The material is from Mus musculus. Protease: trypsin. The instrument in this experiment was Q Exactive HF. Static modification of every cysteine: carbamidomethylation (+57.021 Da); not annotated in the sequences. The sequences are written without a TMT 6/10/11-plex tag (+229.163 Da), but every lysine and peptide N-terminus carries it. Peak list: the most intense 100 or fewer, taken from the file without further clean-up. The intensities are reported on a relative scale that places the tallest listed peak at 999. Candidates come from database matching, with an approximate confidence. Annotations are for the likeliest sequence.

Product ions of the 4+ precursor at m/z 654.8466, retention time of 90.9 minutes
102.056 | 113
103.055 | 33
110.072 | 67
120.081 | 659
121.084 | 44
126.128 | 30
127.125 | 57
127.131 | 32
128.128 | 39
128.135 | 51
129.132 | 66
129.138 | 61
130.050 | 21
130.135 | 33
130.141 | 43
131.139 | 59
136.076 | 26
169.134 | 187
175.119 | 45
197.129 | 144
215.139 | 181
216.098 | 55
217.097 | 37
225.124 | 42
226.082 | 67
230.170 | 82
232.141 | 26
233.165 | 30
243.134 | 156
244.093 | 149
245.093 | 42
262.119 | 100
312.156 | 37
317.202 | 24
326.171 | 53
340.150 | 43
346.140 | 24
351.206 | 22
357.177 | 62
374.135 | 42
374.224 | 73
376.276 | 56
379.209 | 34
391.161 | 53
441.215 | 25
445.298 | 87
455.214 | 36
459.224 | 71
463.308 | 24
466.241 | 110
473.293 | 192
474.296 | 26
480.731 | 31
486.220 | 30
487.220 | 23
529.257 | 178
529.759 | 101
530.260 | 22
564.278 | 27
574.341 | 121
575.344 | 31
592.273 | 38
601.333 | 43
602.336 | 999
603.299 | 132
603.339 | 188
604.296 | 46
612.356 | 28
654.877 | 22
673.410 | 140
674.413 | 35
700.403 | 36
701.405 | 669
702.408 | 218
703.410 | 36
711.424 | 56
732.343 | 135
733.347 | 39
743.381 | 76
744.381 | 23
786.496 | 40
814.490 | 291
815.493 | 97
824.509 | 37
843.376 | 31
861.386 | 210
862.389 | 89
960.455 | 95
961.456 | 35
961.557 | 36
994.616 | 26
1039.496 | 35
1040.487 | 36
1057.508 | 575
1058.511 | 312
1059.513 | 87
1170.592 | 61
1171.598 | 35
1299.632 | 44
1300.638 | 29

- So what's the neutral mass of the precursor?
  A neutral mass of 2615.357 Da follows from (m/z − 1.00728) × 4.

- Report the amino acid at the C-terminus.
  Arginine (R).

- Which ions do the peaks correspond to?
  175.119 [y1 +R]; 232.141 [y2 +G]; 379.209 [y3 +F]; 466.241 [y4 +S]; 603.299 [y5 +H]; 732.343 [y6 +E]; 861.386 [y7 +E]; 960.455 [y8 +V]; 480.731 [y8++]; 1057.508 [y9 +P]; 529.257 [y9++]; 1170.592 [y10 +I]; 1299.632 [y11 +E]; 317.202 [b1 +S]; 374.224 [b2 +G]; 473.293 [b3 +V]; 602.336 [b4 +E]; 701.405 [b5 +V]; 814.490 [b6 +L]; 961.557 [b7 +F]; 843.376 [y7-H2O]; 1039.496 [y9-H2O]; 1040.487 [y9-NH3]; 445.298 [a3]; 574.341 [a4]; 673.410 [a5]; 786.496 [a6]; 169.134 [internal PV-CO]; 197.129 [internal PV]; 215.139 [internal EL-CO]; 216.098 [internal NE-CO]; 225.124 [internal EL-H2O]; 226.082 [internal NE-H2O]; 243.134 [internal EL]; 244.093 [internal NE]; 262.119 [internal FN]; 326.171 [internal PVE]; 357.177 [internal NEL]; 391.161 [internal FNE]; 455.214 [internal PVEE]; 486.220 [internal NELE]; 592.273 [internal PVEEH]; 102.056 [imm(E)]; 110.072 [imm(H)]; 120.081 [imm(F)]; 230.170 [intact tag]; 126.128 [tag reporter]; 127.125 [tag reporter]; 127.131 [tag reporter]; 128.128 [tag reporter]; 128.135 [tag reporter]; 129.132 [tag reporter]; 129.138 [tag reporter]; 130.135 [tag reporter]; 130.141 [tag reporter]; 131.139 [tag reporter]; 121.084 [imm(F) isotope]; 474.296 [b3 isotope]; 529.759 [y9++ isotope]; 530.260 [y9++ 2nd isotope]; 575.344 [a4 isotope]; 603.339 [b4 isotope]; 604.296 [y5 isotope]; 674.413 [a5 isotope]; 702.408 [b5 isotope]; 703.410 [b5 2nd isotope]; 733.347 [y6 isotope]; 815.493 [b6 isotope]; 862.389 [y7 isotope]; 961.456 [y8 isotope]; 1058.511 [y9 isotope]; 1059.513 [y9 2nd isotope]; 1171.598 [y10 isotope]; 1300.638 [y11 isotope]

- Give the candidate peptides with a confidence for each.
  - SGVEVLFNELEIPVEEHSFGR, 0.99

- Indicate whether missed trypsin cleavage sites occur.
  Missed cleavages: none.

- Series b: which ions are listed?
  b1, b2, b3, b4, b5, b6 and b7.